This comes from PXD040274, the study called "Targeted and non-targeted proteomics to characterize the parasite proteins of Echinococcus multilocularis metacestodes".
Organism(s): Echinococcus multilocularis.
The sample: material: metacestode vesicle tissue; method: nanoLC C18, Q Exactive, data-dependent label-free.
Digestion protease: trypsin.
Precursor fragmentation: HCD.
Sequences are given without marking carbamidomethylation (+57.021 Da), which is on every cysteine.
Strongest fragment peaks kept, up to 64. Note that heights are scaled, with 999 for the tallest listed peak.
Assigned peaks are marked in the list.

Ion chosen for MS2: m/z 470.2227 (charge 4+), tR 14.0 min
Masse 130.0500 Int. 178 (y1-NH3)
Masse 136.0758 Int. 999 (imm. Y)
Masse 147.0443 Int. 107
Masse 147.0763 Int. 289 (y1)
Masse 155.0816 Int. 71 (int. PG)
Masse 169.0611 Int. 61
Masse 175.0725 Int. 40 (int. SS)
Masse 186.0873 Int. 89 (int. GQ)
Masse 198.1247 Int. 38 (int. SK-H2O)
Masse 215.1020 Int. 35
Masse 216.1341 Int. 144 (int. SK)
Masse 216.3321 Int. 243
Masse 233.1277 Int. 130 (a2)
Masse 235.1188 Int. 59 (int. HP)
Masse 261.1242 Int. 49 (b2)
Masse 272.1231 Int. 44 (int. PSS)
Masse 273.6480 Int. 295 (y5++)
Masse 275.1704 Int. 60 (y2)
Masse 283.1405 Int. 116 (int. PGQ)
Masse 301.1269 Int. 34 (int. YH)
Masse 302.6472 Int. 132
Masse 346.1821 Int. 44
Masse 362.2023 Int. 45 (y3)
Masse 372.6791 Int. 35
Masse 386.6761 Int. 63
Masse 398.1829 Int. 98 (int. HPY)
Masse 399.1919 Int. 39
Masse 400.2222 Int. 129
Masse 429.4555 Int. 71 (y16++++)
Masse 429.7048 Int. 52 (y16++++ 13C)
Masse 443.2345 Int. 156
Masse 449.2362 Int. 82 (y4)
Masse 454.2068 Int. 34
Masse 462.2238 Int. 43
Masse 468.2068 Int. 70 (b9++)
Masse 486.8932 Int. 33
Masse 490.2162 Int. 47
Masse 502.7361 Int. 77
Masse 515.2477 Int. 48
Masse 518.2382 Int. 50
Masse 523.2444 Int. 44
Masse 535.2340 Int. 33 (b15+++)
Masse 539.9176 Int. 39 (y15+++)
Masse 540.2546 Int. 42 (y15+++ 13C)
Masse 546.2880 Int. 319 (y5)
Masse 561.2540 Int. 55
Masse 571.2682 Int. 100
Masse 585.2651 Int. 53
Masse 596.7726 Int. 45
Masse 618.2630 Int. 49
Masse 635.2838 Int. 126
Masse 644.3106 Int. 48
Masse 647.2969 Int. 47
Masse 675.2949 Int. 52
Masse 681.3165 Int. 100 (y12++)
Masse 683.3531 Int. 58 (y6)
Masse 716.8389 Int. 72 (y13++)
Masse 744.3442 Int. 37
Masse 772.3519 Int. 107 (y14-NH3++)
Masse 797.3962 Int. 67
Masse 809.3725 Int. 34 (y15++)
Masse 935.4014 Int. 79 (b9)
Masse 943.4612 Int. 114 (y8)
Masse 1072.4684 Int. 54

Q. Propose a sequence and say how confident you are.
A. YPGQASGHHPYHPSSKQ 0.99